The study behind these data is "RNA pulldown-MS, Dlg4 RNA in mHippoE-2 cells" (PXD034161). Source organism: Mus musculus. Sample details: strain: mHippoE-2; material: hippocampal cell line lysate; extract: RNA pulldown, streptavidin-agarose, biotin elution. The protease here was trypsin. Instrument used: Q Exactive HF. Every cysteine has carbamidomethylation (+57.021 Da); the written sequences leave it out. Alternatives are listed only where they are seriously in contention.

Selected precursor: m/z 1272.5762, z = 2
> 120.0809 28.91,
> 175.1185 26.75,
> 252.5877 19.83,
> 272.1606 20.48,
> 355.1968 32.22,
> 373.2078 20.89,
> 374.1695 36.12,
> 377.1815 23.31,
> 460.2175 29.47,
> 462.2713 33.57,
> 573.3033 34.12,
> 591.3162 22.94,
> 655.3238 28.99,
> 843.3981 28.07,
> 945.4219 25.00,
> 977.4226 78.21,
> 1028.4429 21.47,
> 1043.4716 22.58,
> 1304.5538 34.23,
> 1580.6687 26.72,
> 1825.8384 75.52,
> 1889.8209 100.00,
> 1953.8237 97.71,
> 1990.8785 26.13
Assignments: b17 at 1889.8209, y16 at 1953.8237, y16²⁺ at 977.4226, internal-PFE at 374.1695, y11 at 1304.5538, b6-H2O at 573.3033, y5 at 655.3238, imm(F) at 120.0809, y7 at 843.3981, y1 at 175.1185, y13 at 1580.6687, y17-CH4SO at 1990.8785, y16-CH4SO²⁺ at 945.4219, b4 at 377.1815, b6 at 591.3162, y9 at 1043.4716, internal-TGIT at 373.2078, internal-TGI at 272.1606
Candidate peptides:
1. FATGITPFEFENM(+15.99)AESTGM(+15.99)YLR - fairly confident, 90%
PTMs: oxidation on M13 and oxidation on M19; Share of listed intensity explained: 76%; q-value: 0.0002; Taxon: Mus musculus